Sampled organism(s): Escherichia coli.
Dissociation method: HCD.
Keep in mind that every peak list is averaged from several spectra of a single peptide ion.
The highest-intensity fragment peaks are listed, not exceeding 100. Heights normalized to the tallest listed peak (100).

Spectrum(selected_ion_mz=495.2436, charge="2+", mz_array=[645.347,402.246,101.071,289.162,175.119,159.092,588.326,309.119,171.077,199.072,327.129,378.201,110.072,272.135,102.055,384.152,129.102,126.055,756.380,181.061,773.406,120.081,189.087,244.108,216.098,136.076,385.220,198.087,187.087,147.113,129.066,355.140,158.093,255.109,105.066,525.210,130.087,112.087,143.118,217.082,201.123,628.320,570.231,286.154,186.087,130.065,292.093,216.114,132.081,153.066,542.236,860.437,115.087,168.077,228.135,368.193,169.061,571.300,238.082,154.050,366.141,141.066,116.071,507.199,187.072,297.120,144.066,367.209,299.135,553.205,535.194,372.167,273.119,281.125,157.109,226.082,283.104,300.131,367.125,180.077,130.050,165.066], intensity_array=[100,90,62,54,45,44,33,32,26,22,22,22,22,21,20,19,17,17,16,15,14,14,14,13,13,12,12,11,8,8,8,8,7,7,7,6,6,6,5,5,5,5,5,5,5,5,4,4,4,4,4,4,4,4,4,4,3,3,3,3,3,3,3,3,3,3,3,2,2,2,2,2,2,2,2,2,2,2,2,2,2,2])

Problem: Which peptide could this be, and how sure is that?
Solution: ESQGWLNR - high

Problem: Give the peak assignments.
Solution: 101.071 is Q immonium | 102.055 is a1 | 112.087 is R-NH3 immonium | 157.109 is y1-H2O | 158.093 is y1-NH3 | 159.092 is W immonium | 175.119 is y1 | 186.087 is int QG | 189.087 is a2 | 198.087 is int SQ-H2O | 199.072 is b2-H2O | 216.098 is int SQ | 216.114 is int GW-CO | 217.082 is b2 | 228.135 is int LN | 244.108 is int GW | 255.109 is int SQG-H2O | 272.135 is y2-NH3 | 273.119 is int SQG | 286.154 is y4-NH3++ | 289.162 is y2 | 327.129 is b3-H2O | 372.167 is int QGW | 384.152 is b4-H2O | 385.220 is y3-NH3 | 402.246 is y3 | 570.231 is b5-H2O | 571.300 is y4-NH3 | 588.326 is y4 | 628.320 is y5-NH3 | 645.347 is y5 | 756.380 is y6-NH3 | 773.406 is y6 | 860.437 is y7

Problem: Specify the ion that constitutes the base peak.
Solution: The annotation at m/z 645.347 is y5, which stands for the last 5 residues (GWLNR), charge 1+.

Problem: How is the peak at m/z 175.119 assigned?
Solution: m/z 175.119 is assigned as y1, that is, the last residue (R), charge 1+.

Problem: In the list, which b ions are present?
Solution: b2.

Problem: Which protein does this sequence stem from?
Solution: TraT complement resistance protein (traT, P13979), residues 109 to 116.